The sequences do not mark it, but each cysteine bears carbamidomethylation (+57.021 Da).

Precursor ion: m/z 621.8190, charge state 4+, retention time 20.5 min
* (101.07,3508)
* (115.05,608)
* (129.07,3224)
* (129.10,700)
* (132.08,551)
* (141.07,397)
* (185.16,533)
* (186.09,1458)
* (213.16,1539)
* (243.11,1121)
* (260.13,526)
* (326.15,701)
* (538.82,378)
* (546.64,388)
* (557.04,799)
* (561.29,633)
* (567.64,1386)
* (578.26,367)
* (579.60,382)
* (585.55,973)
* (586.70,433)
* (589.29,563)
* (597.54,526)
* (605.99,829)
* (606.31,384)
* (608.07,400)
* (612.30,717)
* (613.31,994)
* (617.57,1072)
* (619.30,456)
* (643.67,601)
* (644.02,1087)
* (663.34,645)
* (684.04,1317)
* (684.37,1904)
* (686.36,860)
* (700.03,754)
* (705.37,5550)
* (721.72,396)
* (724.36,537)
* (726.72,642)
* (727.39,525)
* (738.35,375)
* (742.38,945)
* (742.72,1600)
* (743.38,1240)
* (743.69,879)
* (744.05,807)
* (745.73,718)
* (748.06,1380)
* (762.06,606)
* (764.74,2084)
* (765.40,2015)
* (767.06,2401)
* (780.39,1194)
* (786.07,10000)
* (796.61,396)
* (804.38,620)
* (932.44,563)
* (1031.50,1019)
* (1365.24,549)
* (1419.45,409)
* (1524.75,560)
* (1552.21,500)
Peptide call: GAGGQGQLDVRM(ox)TSPSRRPIPCK (confidence 0.90)
Elemental formula: C101H174N36O33S2
Calculated mass: 2483.2485 Da
Protein: Filamin-C (FLNC, Q14315)
Position in protein: 992-1014
Organism: Homo sapiens
Precursor neutral mass: 2483.247 Da
Order not fixed by the main ion series: G1-A2, V10-P21, C22-K23
Explained peaks:
567.64 → y14(3+)
605.99 → y15(3+) +D
643.67 → y16(3+) +L
686.36 → y17(3+) +Q
705.37 → y18(3+) +G
748.06 → y19(3+) +Q
767.06 → y20(3+) +G
786.07 → y21(3+) +G
129.07 → b2 +GA
186.09 → b3 +G
243.11 → b4 +G
726.72 → b21(3+)
129.10 → y1-H2O
101.07 → a2
617.57 → precursor-NH3(4+)
115.05 → int GG

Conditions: The sample derives from Homo sapiens. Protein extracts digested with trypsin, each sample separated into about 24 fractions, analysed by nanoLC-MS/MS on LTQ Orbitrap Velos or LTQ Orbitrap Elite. Enzyme: trypsin. Spectra were acquired by HCD fragmentation.